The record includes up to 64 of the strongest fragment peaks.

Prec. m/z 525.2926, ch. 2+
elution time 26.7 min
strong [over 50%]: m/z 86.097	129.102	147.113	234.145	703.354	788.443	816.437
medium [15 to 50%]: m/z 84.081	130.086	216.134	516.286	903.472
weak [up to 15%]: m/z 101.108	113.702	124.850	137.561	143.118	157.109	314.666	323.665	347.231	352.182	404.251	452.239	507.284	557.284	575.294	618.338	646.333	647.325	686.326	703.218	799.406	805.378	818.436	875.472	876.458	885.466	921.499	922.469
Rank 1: RLMSSAGISK [0.99]
Formula: C43H80N14O14S | Mass error: +0.7 ppm | Bonds covered: 5 of 9 | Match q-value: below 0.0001 | Protein: Manganese (Mn) catalase (BATR1942_04810, A0ABM5LVJ7)
Peaks accounted for: 84.081 is K-NH3 immonium, 86.097 is L/I immonium, 101.108 is K immonium, 129.102 is y1-H2O, 130.086 is y1-NH3, 147.113 is y1, 216.134 is y2-H2O, 234.145 is y2, 314.666 is b6-H2O^2, 347.231 is y3, 352.182 is b7^2, 404.251 is y4, 452.239 is b9^2, 516.286 is precursor-H2O^2, 557.284 is b5-H2O, 575.294 is b5, 618.338 is a6, 646.333 is b6, 686.326 is b7-NH3, 703.354 is b7, 788.443 is a8, 799.406 is b8-NH3, 816.437 is b8, 875.472 is y9-H2O, 885.466 is b9-H2O, 903.472 is b9

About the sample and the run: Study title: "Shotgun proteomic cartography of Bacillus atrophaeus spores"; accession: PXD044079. Sample organism: Bacillus atrophaeus ATCC 9372. Shotgun proteomics was used to catalogue the proteome of Bacillus atrophaeus spores, a biological indicator used to test decontamination procedures. Four spore protein samples were analysed. Recorded for this sample: strain: ATCC 9372; material: spores; extract: SDS-PAGE single band, trypsin digest. Proteins were cut into peptides with trypsin. Spectrometer: Q Exactive HF.